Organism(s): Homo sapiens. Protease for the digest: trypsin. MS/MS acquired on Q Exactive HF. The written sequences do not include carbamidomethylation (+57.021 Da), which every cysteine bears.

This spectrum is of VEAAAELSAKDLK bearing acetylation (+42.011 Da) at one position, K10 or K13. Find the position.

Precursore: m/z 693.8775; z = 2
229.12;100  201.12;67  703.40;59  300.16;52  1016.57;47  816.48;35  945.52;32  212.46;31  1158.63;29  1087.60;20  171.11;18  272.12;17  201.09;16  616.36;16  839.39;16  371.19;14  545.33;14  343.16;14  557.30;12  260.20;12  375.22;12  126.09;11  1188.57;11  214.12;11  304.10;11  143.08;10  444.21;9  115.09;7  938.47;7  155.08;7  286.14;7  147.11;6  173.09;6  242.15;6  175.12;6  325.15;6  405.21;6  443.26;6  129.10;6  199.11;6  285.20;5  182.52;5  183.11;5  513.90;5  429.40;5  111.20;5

The modification is placed on K10, which gives VEAAAELSAK[Acetyl]DLK. On the basis of y1 at 147.11, y2 at 260.20 and y3 at 375.22, the site that fits is K10, not K13.

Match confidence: almost certain
Peak identities: 147.11 -> y1, 260.20 -> y2, 375.22 -> y3, 545.33 -> y4, 616.36 -> y5, 703.40 -> y6, 816.48 -> y7, 945.52 -> y8, 1016.57 -> y9, 1087.60 -> y10, 1158.63 -> y11, 229.12 -> b2, 300.16 -> b3, 371.19 -> b4, 129.10 -> y1-H2O, 201.12 -> a2, 115.09 -> int(AA-CO), 143.08 -> int(AA), 173.09 -> int(EA-CO), 201.09 -> int(EA), 214.12 -> int(AAA), 242.15 -> int(AK[Acetyl]), 272.12 -> int(EAA), 286.14 -> int(K[Acetyl]D), 343.16 -> int(EAAA), 444.21 -> int(SAK[Acetyl]D), 126.09 -> immonium K(ac)-NH3